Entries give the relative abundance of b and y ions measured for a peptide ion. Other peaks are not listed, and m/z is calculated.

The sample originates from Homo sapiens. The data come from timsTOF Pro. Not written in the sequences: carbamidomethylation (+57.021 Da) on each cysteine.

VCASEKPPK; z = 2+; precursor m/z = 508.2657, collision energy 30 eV
BEGIN PEAKS
244.166 <90.8> <y2>,
341.218 <63.4> <y3>,
469.313 <100.0> <y4>,
598.356 <47.3> <y5>,
685.388 <91.6> <y6>,
756.425 <65.6> <y7>,
916.456 <38.2> <y8>
END PEAKS

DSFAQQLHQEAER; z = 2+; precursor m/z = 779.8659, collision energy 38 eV
BEGIN PEAKS
504.241 <85.6> <y4>,
632.300 <93.3> <y5>,
769.359 <100.0> <y6>,
882.443 <80.8> <y7>,
1010.501 <68.3> <y8>,
1138.560 <10.6> <y9>,
1255.570 <47.1> <b11>,
1356.666 <81.7> <y11>
END PEAKS

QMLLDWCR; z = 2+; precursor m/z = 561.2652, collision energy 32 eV
BEGIN PEAKS
521.229 <91.7> <y3>,
636.256 <77.5> <y4>,
749.340 <68.1> <y5>,
862.424 <87.0> <y6>,
993.464 <100.0> <y7>
END PEAKS

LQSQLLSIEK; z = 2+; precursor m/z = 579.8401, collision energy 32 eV
BEGIN PEAKS
329.182 <23.6> <b3>,
389.239 <25.8> <y3>,
457.241 <33.6> <b4>,
476.271 <87.5> <y4>,
570.325 <20.9> <b5>,
589.356 <33.6> <y5>,
683.409 <15.2> <b6>,
702.440 <23.9> <y6>,
770.441 <16.8> <b7>,
830.498 <34.4> <y7>,
917.530 <100.0> <y8>,
1045.589 <27.9> <y9>
END PEAKS

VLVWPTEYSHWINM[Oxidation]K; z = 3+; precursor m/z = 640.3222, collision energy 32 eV
BEGIN PEAKS
294.148 <40.7> <y2>,
312.228 <45.1> <b3>,
408.191 <63.2> <y3>,
612.279 <55.9> <y9^2>,
707.354 <100.0> <y5>,
711.330 <12.7> <y11^2>,
804.369 <44.1> <y12^2>,
844.413 <42.2> <y6>,
931.445 <29.9> <y7>,
988.514 <50.0> <b8>,
1324.599 <34.3> <y10>,
1421.652 <30.4> <y11>
END PEAKS

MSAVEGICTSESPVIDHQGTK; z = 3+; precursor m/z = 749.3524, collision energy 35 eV
BEGIN PEAKS
285.653 <68.5> <y5^2>,
290.117 <68.5> <b3>,
389.185 <59.9> <b4>,
497.769 <63.4> <y9^2>,
518.228 <36.5> <b5>,
541.285 <19.3> <y10^2>,
570.299 <31.0> <y5>,
685.326 <17.3> <y6>,
688.333 <47.2> <b7>,
699.847 <71.6> <y13^2>,
779.862 <100.0> <y14^2>,
798.410 <23.4> <y7>,
836.404 <41.1> <y15^2>,
864.915 <46.2> <y16^2>,
897.479 <45.7> <y8>,
929.436 <34.5> <y17^2>,
978.970 <60.4> <y18^2>,
994.532 <5.6> <y9>,
1014.489 <52.8> <y19^2>,
1058.005 <55.9> <y20^2>,
1081.564 <45.7> <y10>,
1210.606 <34.5> <y11>,
1252.518 <47.7> <b12>,
1398.686 <31.0> <y13>
END PEAKS

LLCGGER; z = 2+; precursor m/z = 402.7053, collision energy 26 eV
BEGIN PEAKS
227.175 <31.6> <b2>,
361.183 <16.4> <y3>,
418.204 <56.2> <y4>,
578.235 <100.0> <y5>,
691.319 <74.6> <y6>
END PEAKS

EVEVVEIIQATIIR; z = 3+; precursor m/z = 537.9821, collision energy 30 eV
BEGIN PEAKS
401.287 <33.0> <y3>,
457.229 <30.4> <b4>,
502.335 <35.6> <y4>,
556.298 <36.6> <b5>,
573.372 <35.1> <y5>,
685.340 <33.5> <b6>,
701.430 <45.6> <y6>,
798.424 <25.1> <b7>,
814.515 <100.0> <y7>,
927.599 <52.9> <y8>,
1056.641 <28.8> <y9>
END PEAKS

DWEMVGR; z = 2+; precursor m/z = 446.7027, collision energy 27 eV
BEGIN PEAKS
232.140 <42.9> <y2>,
302.114 <33.1> <b2>,
331.209 <44.4> <y3>,
462.249 <42.6> <y4>,
591.292 <100.0> <y5>,
777.371 <21.5> <y6>
END PEAKS